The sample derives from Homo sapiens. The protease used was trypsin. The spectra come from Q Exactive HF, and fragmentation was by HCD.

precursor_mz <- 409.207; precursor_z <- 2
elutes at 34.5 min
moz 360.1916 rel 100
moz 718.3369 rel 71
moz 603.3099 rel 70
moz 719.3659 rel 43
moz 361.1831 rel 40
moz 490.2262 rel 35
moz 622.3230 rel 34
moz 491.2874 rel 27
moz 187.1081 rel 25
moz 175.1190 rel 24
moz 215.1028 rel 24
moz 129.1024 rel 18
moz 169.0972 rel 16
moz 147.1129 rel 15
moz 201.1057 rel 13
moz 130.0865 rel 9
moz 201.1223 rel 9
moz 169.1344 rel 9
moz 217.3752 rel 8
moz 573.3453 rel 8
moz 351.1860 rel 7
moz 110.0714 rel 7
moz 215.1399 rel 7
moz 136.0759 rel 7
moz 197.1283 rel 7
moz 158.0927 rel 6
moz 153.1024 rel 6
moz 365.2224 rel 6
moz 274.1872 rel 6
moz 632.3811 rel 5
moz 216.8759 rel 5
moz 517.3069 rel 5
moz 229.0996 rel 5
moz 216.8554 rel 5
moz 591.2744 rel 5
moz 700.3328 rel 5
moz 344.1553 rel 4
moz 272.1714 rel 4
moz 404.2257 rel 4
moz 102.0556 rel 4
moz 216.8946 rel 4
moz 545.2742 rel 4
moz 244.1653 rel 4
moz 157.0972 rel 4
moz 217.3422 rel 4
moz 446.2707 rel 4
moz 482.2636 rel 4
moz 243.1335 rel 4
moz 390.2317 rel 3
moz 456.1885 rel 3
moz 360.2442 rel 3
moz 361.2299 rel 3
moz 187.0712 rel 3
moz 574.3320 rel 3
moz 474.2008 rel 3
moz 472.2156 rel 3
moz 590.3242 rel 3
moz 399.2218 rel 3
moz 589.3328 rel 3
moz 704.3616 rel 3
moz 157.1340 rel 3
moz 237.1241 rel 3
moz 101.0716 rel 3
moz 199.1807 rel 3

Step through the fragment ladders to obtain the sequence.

The precursor appears at m/z 409.207 with charge 2+; its neutral mass is 816.399 Da.

Stepping through the y ions from the C-terminus, beginning from water plus a proton (19.018):
y1 175.1190: +156.1012 = R
y ion 361.1831: +186.0641 = perhaps W, or A + D, or E + G (order unknown)
y ion 490.2262: +129.0431 = E
y ion 603.3099: +113.0837 = L/I
y ion 718.3369: +115.0270 = D
Delta mass, final y ion to intact peptide (MH+): 99.07 = V

Sequence with mass gaps: VDLE[186.0641 Da]R. Read L as L or I.

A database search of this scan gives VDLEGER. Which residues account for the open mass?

The gap of 186.0641 is GE, calculated 186.064.
Peptide mass: 816.398 Da (calculated).

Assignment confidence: 99%
Identified fragments:
ion	m/z
y1+	175.1190
y3+	361.1831
y4+	490.2262
y5+	603.3099
y6+	718.3369
b2+	215.1028
y1-NH3+	158.0927
y3-NH3+	344.1553
y4-H2O+	472.2156
y6-H2O+	700.3328
a2+	187.1081
Imm-E	102.0556